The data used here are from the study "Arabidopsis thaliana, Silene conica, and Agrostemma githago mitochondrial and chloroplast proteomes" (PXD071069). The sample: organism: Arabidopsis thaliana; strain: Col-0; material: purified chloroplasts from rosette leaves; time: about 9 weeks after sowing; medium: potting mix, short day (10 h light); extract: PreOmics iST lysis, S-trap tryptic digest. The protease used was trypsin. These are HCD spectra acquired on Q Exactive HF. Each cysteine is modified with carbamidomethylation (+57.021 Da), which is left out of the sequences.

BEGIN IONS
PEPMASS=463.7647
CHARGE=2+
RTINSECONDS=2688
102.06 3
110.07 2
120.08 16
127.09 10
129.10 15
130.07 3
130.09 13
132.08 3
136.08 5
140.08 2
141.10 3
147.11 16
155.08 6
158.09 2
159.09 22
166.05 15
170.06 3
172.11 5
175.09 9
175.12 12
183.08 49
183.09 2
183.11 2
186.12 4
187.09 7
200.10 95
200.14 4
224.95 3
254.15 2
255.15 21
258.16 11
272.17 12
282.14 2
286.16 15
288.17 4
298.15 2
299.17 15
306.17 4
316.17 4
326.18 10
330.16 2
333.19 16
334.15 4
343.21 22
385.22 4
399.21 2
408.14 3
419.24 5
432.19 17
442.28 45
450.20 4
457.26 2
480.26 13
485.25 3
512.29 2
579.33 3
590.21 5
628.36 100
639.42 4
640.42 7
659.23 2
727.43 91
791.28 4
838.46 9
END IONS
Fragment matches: 175.12 = y1, 272.17 = y2, 343.21 = y3, 442.28 = y4, 628.36 = y5, 727.43 = y6, 200.10 = b2, 299.17 = b3, 485.25 = b4, 158.09 = y1-NH3, 255.15 = y2-NH3, 326.18 = y3-NH3, 306.17 = y5-NH3(2+), 838.46 = y7-NH3, 183.08 = b2-NH3, 282.14 = b3-NH3, 172.11 = a2, 457.26 = a4, 258.16 = int(VW-CO), 286.16 = int(VW), 385.22 = int(VWV), 159.09 = imm. W
Peptide: AQVWVAPR, near certain
Observed mass: 925.515 Da | Stretches of unproven order: A1-Q2